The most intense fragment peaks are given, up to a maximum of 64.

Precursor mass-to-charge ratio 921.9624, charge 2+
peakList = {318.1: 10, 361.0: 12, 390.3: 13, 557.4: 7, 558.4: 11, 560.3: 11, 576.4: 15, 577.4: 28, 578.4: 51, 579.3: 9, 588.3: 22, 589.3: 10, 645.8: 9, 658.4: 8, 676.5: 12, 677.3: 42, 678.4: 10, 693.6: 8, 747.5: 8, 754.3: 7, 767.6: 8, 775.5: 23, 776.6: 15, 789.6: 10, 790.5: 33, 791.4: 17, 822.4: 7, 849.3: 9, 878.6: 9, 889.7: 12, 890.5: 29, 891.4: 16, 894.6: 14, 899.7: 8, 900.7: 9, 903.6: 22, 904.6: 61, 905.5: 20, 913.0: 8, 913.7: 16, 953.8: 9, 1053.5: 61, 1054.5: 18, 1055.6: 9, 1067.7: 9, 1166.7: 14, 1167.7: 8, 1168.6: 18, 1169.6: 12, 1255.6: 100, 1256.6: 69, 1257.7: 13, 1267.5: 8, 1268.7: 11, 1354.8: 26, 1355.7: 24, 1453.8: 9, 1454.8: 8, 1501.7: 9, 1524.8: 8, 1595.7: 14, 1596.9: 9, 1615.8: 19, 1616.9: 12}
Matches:
  KVNFVSDYNVTGEAATK, confident
Modifications: none | Chemical formula: C81H127N21O28 | Calculated monoisotopic mass: 1841.9159 Da | Precursor mass error: -3.1 ppm | Bond coverage: 13 of 16
Peak labels:
mz,ion
390.3,y4
576.4,y6
677.3,y7
890.5,y9
1053.5,y10
1168.6,y11
1255.6,y12
1354.8,y13
1501.7,y14
1615.8,y15
588.3,b5
790.5,b7
1067.7,b9
1166.7,b10
1267.5,b11
1453.8,b13
1524.8,b14
1595.7,b15
558.4,y6-H2O
658.4,b6-NH3
560.3,a5
913.0,precursor-H2O++
589.3,b5 13C
678.4,y7 13C
791.4,b7 13C
891.4,y9 13C
1054.5,y10 13C
1167.7,b10 13C
1169.6,y11 13C
1256.6,y12 13C
1355.7,y13 13C
1454.8,b13 13C
1616.9,y15 13C

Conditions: Recorded for this sample: medium: YCFA medium. The proteins had been digested by trypsin. MS2 fragmentation method: CID. MS2 resolution: low (0.5 m/z tolerance).